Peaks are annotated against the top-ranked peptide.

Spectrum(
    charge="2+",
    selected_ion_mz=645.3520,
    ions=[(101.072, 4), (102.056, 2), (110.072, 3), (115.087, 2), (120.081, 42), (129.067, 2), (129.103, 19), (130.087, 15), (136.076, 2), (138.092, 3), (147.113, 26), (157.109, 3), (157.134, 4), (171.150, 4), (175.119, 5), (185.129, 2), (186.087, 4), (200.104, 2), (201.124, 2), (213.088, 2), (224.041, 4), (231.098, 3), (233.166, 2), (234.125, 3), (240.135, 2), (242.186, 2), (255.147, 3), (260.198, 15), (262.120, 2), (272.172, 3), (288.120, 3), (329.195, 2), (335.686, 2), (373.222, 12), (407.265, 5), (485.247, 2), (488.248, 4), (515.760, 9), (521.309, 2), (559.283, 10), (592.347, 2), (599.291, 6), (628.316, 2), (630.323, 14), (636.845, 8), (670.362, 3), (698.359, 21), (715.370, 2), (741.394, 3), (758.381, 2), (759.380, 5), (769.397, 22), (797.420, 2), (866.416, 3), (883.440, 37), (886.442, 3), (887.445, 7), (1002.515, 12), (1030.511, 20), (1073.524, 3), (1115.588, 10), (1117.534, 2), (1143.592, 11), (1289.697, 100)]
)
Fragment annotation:
m/z 147.113: y1 +K
m/z 260.198: y2 +L
m/z 407.265: y3 +F
m/z 521.309: y4 +N
m/z 592.347: y5 +A
m/z 485.247: b4
m/z 599.291: b5 +N
m/z 698.359: b6 +V
m/z 769.397: b7 +A
m/z 883.440: b8 +N
m/z 1030.511: b9 +F
m/z 515.760: b9++
m/z 1143.592: b10 +L
m/z 129.103: y1-H2O
m/z 130.087: y1-NH3
m/z 242.186: y2-H2O
m/z 1115.588: y10-H2O
m/z 866.416: b8-NH3
m/z 670.362: a6
m/z 1002.515: a9
m/z 636.845: prec-NH3++
m/z 1289.697: prec
m/z 186.087: internal AN
m/z 200.104: internal QA
m/z 234.125: internal NF-CO
m/z 262.120: internal NF
m/z 101.072: immonium Q
m/z 102.056: immonium E
m/z 120.081: immonium F
Top candidate: RQAENVANFLK
ID confidence: very strong
Modifications: none; Theoretical neutral mass: 1288.6888 Da; Precursor error: +0.5 ppm; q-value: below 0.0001; Species: Bacillus subtilis; Precursor neutral mass: 1288.689 Da

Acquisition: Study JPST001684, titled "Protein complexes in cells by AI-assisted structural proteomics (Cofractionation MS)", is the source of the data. Sampled organism(s): Bacillus subtilis subsp. subtilis str. 168. Sample conditions: strain: 168. Peptides were produced with trypsin as the protease. For these measurements the instrument was Q Exactive.